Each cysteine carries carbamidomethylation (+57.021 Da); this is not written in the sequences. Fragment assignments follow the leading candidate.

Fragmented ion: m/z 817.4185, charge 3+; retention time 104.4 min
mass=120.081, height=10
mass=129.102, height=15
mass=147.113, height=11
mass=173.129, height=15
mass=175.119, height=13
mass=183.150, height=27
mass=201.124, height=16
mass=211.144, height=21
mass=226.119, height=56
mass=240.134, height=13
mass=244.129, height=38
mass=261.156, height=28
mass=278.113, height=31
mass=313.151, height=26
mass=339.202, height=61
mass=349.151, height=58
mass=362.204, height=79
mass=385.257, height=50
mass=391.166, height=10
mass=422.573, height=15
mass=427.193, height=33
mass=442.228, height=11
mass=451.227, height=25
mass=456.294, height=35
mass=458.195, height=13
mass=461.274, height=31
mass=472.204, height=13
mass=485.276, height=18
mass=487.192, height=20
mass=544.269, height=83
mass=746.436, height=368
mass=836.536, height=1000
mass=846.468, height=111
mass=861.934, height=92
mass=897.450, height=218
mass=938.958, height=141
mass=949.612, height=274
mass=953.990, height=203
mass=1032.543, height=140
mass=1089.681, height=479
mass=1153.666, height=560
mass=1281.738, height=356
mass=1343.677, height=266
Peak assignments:
147.113: y1 +K
261.156: y2 +N
362.204: y3 +T
461.274: y4 +V
846.468: y8
1032.543: y9 +W
1343.677: y12 +SHS
861.934: y15++ +HEI
897.450: y16++ +A
953.990: y17++ +I
244.129: b2 +[Carbamyl]-SL
544.269: b5 +SNV
938.958: b17++
129.102: y1-H2O
226.119: b2-H2O
313.151: b3-H2O
427.193: b4-H2O
451.227: internal-IAHE
Putative IDs:
* [Carbamyl]-SLSNVIAHEISHSWTGNLVTNK [85%]
* another sequence or form [15%]
Modifications: carbamylation on the N-terminus | Elemental formula: C106H168N32O35 | Theoretical neutral mass: 2449.2350 Da | Error: -0.5 ppm | Cleavages seen: 12 of 21 | Source protein: Leukotriene A-4 hydrolase (LTA4H, P09960) | Protein positions: 289-310 | Organism: Homo sapiens | Measured neutral mass: 2449.234 Da | Stretches of unproven order: S1-L2, S3-V5, H8-I10, S11-S13, T15-N17

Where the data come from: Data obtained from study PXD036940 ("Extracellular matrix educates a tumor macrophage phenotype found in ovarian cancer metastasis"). Sample species: Homo sapiens. Conditions of this sample: clinical group: ovarian cancer metastasis; extract: ECM enrichment, urea solubilization, trypsin digest. The digest was prepared with trypsin. The data come from Q Exactive.